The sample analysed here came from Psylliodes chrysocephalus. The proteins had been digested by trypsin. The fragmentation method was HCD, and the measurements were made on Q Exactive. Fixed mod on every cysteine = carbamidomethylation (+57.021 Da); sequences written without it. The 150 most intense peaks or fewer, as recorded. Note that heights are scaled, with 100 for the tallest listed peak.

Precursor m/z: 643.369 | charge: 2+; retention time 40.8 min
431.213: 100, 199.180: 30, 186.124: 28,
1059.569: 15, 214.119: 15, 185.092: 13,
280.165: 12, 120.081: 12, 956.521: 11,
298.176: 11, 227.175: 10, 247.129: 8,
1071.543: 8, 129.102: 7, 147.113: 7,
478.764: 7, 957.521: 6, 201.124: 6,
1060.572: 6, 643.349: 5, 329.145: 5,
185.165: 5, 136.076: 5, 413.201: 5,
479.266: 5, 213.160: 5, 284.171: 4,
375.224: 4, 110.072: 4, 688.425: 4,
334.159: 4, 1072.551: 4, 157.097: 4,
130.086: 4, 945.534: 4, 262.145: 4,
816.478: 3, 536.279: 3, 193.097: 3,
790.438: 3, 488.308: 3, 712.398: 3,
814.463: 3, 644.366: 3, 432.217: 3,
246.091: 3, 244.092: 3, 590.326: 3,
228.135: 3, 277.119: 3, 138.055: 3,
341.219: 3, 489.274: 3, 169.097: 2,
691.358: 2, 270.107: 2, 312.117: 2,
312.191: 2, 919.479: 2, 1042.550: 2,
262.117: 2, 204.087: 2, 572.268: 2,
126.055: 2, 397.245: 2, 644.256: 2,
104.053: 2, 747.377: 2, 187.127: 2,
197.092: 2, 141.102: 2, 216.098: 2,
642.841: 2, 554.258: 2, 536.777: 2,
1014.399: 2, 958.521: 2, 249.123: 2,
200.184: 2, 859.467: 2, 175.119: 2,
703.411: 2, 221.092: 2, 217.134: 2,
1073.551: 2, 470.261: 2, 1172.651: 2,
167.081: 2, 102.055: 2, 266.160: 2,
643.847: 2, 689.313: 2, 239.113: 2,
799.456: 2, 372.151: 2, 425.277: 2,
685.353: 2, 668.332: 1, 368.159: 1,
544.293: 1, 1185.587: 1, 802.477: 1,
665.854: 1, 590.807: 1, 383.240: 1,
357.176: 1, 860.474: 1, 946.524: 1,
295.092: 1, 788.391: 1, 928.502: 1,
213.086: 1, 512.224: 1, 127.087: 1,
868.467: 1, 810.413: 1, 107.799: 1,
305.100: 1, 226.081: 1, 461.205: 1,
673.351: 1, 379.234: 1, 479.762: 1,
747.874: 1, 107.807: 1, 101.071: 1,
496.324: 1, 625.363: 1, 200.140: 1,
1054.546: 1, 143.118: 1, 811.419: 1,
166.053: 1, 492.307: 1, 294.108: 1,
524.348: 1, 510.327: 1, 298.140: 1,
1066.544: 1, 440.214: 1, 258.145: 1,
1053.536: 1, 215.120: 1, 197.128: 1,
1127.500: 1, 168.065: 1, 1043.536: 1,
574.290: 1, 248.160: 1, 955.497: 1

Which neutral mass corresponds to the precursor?
Mass (neutral) 1284.723 Da, computed as (m/z − 1.00728) × 2.

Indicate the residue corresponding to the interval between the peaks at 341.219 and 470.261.
Delta = 129.042; match: glutamate (E) (residue mass 129.043).

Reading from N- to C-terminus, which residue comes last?
Lysine, K.

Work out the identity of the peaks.
ion	m/z
y1 +K	147.113
y3 +LD	375.224
y4 +I	488.308
y6 +SL	688.425
y7 +Q	816.478
y8 +E	945.534
y9 +N	1059.569
y10 +I	1172.651
b2 +II	227.175
b3 +N	341.219
b4 +E	470.261
b6 +QS	685.353
y1-H2O	129.102
y1-NH3	130.086
y7-NH3	799.456
y8-NH3	928.502
y9-NH3	1042.550
a2	199.180
imm Q	101.071
imm E	102.055
a2 iso1	200.184
y9 iso1	1060.572

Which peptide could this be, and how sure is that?
IINEQSLILDK
Est. probability: 99%
Probable co-eluting peptide: NVDPFSELVHK (2+, m/z 642.83): b2 214.119, y2 284.171, b3 329.145, y3 383.240, y4 496.324, y5 625.363, y6 712.398, y7 859.467, y8 956.521, y9 1071.543